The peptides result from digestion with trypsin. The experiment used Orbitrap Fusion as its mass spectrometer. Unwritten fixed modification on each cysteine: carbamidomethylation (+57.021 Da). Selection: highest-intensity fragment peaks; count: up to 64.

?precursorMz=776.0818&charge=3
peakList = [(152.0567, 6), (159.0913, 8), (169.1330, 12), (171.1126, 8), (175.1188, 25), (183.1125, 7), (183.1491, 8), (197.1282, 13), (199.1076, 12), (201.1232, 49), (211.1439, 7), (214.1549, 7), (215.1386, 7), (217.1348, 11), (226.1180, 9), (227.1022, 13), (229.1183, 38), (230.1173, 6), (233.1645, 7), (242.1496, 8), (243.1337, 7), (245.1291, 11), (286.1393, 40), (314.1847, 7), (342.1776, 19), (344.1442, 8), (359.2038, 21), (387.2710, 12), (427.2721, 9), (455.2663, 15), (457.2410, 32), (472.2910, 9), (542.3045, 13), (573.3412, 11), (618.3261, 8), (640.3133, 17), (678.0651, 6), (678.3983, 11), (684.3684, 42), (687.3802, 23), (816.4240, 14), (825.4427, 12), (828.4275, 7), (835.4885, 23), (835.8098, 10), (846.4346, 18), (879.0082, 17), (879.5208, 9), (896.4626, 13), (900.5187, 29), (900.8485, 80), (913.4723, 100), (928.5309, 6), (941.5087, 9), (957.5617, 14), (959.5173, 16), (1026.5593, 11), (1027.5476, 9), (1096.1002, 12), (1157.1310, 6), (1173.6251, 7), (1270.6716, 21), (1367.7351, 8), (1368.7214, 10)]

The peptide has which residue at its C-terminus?
Arginine, i.e. R.

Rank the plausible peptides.
FGTQALVELPPFLPENTLPSR (0.90)

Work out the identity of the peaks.
175.1188 y1, 183.1491 internal-LP-CO, 197.1282 internal-TL-H2O, 199.1076 internal-PE-CO, 201.1232 internal-VE-CO, 211.1439 internal-LP, 215.1386 internal-TL, 217.1348 internal-PF-CO, 227.1022 internal-PE, 229.1183 internal-VE, 243.1337 internal-EL, 245.1291 internal-PF, 342.1776 y3-NH3, 359.2038 y3, 455.2663 y4-NH3, 457.2410 y8(2+), 472.2910 y4, 573.3412 y5, 618.3261 b6, 684.3684 y12(2+), 687.3802 y6, 816.4240 y7, 828.4275 b8-H2O, 846.4346 b8, 913.4723 y8, 941.5087 b9-H2O, 959.5173 b9, 1026.5593 y9, 1173.6251 y10, 1270.6716 y11, 1367.7351 y12